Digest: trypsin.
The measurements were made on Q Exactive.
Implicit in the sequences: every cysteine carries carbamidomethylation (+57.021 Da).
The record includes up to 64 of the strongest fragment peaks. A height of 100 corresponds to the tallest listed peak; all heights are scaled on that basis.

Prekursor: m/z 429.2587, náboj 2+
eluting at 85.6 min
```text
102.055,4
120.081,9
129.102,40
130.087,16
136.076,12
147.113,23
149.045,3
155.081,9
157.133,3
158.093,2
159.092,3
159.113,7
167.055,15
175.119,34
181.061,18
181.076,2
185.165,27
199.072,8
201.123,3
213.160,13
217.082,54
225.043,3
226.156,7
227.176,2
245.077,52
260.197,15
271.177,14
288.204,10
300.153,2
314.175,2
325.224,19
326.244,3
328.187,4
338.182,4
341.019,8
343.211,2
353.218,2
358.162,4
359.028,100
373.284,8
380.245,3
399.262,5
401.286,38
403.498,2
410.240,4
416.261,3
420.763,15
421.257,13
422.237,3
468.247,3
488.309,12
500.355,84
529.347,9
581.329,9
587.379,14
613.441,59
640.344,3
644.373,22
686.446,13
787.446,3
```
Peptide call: DEIVLLR
Est. probability: 0.30
Other possibilities: DEIVILR (0.30); DELVILR (0.30)
These differ only by I and L, which have the same mass.
Measured neutral mass: 856.503 Da
Peak assignments (best match): y(1)+ (175.119), y(2)+ (288.204), y(3)+ (401.286), y(4)+ (500.355), y(5)+ (613.441), b(2)+ (245.077), b(3)+ (358.162), y(1)-NH3+ (158.093), y(2)-NH3+ (271.177), a(2)+ (217.082), internal-IVL (326.244), imm E (102.055)